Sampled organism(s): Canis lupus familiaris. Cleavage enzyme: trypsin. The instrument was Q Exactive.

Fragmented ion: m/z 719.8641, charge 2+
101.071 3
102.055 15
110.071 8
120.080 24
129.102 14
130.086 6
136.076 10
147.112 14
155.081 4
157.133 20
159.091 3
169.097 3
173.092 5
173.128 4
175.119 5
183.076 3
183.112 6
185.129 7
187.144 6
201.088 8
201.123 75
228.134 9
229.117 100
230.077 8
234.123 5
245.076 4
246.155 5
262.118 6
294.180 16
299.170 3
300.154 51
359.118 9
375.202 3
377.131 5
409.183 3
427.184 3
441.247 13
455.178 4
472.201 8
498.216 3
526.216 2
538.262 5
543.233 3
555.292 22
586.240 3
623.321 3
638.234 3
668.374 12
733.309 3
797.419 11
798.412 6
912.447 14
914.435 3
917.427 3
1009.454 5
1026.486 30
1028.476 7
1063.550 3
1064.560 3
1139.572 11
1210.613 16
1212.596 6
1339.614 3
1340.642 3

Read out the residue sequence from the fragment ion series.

The precursor m/z of 719.8641 at charge 2+ translates to a neutral mass of 1437.714 Da.

y series (read from the C-terminus; start 19.018, water plus a proton):
y1 147.112: +128.094 = K
y2 294.180: +147.068 = F
y3 441.247: +147.067 = F
y4 555.292: +114.045 = N
y5 668.374: +113.082 = L/I
y6 797.419: +129.045 = E
y7 912.447: +115.028 = D
y8 1026.486: +114.039 = N
y9 1139.572: +113.086 = L/I
y10 1210.613: +71.041 = A
Last y ion to whole peptide (MH+): 228.11 = a gap that may be D + L/I, or E + V, or M + P (this step gives no order)

Take a proton (1.007) as the start and read the b series from the N-terminus:
b2 229.117: +228.110 = a gap that may be D + L/I, or E + V, or M + P (this step gives no order)
b3 300.154: +71.037 = A

Sequence with mass gaps: <228.110>ALNDELNFFK. Read L as L or I.

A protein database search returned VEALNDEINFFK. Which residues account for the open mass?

VE accounts for the 228.110 gap (calc. 228.111).
Calculated mass 1437.714 Da; observed 1437.714 Da.

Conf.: high
Peak annotations:
102.055  Imm-E
120.080  Imm-F
129.102  y1-H2O
130.086  y1-NH3
147.112  y1
157.133  internal AL-CO
173.092  internal EA-CO
183.076  internal EA-H2O
185.129  internal AL
201.088  internal EA
201.123  a2
228.134  internal LN
229.117  b2
230.077  internal ND
234.123  internal NF-CO
245.076  internal DE
262.118  internal NF
294.180  y2
299.170  internal ALN
300.154  b3
359.118  internal NDE
375.202  internal INF
409.183  internal NFF
441.247  y3
472.201  internal LNDE
538.262  y4-NH3
555.292  y4
668.374  y5
797.419  y6
912.447  y7
1009.454  y8-NH3
1026.486  y8
1139.572  y9
1210.613  y10